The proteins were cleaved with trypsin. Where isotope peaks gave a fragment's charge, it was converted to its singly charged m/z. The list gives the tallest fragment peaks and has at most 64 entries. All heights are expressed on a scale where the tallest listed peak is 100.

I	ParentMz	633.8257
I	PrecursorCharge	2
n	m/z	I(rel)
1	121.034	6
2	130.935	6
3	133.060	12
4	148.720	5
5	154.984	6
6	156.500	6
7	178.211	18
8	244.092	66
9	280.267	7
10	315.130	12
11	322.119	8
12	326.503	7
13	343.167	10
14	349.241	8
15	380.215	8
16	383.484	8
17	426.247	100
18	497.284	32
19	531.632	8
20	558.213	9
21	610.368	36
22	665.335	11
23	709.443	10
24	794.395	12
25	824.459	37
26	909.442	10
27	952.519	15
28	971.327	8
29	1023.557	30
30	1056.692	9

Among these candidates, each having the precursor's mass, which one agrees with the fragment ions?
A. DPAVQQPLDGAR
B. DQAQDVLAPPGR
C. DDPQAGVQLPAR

B, DQAQDVLAPPGR. Matched b and y fragment ions: 0 for A, 10 for B and 0 for C.

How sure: firm, 99%
Assigned peaks: 426.247 (y4); 244.092 (b2); 824.459 (y8); 610.368 (y6); 497.284 (y5); 1023.557 (y10); 952.519 (y9); 315.130 (b3); 709.443 (y7); 558.213 (b5)